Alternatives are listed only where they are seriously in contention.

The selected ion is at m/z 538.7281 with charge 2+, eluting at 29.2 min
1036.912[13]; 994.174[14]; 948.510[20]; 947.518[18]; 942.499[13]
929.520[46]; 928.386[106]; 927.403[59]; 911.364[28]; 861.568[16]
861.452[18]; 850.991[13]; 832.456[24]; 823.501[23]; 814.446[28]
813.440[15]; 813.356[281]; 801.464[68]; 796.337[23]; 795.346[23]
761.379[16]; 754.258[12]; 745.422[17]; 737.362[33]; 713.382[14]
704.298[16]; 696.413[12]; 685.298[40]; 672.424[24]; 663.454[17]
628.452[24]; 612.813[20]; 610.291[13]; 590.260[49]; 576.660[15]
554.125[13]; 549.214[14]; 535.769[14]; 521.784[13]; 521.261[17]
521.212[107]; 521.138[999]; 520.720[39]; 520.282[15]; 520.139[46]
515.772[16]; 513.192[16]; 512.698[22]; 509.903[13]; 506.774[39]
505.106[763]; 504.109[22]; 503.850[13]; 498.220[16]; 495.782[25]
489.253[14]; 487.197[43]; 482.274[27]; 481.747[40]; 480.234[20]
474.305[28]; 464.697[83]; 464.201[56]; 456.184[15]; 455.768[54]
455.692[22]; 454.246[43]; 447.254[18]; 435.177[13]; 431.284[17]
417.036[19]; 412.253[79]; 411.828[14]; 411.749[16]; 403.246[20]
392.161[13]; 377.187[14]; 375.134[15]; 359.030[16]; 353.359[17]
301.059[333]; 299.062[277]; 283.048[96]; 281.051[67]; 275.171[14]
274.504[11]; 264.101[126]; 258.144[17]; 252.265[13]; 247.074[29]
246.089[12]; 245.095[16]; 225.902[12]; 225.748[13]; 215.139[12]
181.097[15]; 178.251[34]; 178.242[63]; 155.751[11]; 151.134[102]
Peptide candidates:
1) QPM(+15.99)NPTQNM | very likely
Modified residues: oxidation on M3
Formula: C42H69N13O16S2
Calculated monoisotopic mass: 1075.4427 Da
Mass error: -0.9 ppm
Explained intensity: 14%
Bonds covered: 5 of 8
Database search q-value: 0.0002
From protein: Caprin-1 (CAPRIN1, Q14444)
Protein positions: 393-401
Residues whose order the peaks leave open: Q1-M3, P5-T6
What each peak is: 813.356 -> b7, 264.101 -> y2, 927.403 -> b8, 590.260 -> y5, 487.197 -> b4, 685.298 -> b6, 247.074 -> y2-NH3, 796.337 -> b7-NH3, 795.346 -> b7-H2O, 704.298 -> y6, 375.134 -> y3-NH3, 392.161 -> y3, 246.089 -> y2-H2O

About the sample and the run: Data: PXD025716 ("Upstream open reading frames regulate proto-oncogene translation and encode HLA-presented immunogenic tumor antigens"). The sample was prepared from Homo sapiens. Recorded for this sample: material: CD34-enriched hematopoietic progenitor cells from mobilized blood; clinical group: benign (no hematological malignancy); extract: HLA class I peptides (W6/32 immunoaffinity); method: nano-LC-MS/MS, Orbitrap Fusion Lumos, CID, positive. No protease was added before measurement. The experiment used CID for fragmentation.